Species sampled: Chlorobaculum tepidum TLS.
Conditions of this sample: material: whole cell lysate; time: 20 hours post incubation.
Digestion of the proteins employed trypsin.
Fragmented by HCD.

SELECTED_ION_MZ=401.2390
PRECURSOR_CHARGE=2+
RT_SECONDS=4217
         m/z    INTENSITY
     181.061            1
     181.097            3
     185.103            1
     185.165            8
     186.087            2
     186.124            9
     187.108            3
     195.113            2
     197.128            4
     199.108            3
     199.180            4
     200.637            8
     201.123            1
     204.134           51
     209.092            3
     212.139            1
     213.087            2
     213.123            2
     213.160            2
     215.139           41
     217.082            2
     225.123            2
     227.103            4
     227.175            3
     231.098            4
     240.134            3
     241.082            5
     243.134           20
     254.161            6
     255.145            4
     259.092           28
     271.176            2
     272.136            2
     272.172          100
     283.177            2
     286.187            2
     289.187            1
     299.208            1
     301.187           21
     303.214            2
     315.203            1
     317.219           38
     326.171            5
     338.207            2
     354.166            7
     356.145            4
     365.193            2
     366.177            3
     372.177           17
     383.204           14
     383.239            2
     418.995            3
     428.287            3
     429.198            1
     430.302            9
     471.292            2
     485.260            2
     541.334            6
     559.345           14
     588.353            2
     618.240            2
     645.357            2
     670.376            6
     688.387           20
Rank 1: IEEILGK
Confidence: 0.95
Competing matches: none
Precursor mass error: -1.1 ppm
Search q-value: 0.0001
Precursor neutral mass: 800.463 Da
Order taken from the database: G6-K7
Peak assignments:
| m/z | ion |
|---|---|
| 186.124 | y2-18 |
| 187.108 | y2-17 |
| 199.180 | int IL-28 |
| 204.134 | y2 |
| 215.139 | a2 |
| 225.123 | b2-18 |
| 227.175 | int IL |
| 231.098 | int EE-28 |
| 241.082 | int EE-18 |
| 243.134 | b2 |
| 259.092 | int EE |
| 299.208 | y3-18 |
| 317.219 | y3 |
| 354.166 | b3-18 |
| 372.177 | b3 |
| 430.302 | y4 |
| 485.260 | b4 |
| 541.334 | y5-18 |
| 559.345 | y5 |
| 670.376 | y6-18 |
| 688.387 | y6 |